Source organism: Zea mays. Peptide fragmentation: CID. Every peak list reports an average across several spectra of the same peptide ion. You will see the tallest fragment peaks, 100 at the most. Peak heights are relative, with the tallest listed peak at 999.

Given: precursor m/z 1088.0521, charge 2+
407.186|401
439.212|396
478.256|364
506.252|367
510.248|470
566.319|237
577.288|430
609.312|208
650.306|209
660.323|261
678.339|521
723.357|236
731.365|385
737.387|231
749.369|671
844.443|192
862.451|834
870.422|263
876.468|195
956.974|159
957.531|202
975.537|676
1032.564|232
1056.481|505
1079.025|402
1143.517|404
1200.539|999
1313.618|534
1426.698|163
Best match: YVSGVATALLGSGEFNVAEYK 99%
Modified residues: none | Formula: C99H151N23O32 | Bonds covered: 15 of 20
Labelled peaks: {"439.212": "y3", "510.248": "y4", "609.312": "y5", "723.357": "y6", "870.422": "y7", "1056.481": "y9", "1143.517": "y10", "1200.539": "y11", "1313.618": "y12", "1426.698": "y13", "956.974": "y19++", "407.186": "b4", "506.252": "b5", "577.288": "b6", "678.339": "b7", "749.369": "b8", "862.451": "b9", "975.537": "b10", "1032.564": "b11", "660.323": "b7-H2O", "731.365": "b8-H2O", "844.443": "b9-H2O", "957.531": "b10-H2O", "478.256": "a5", "1079.025": "p-H2O++"}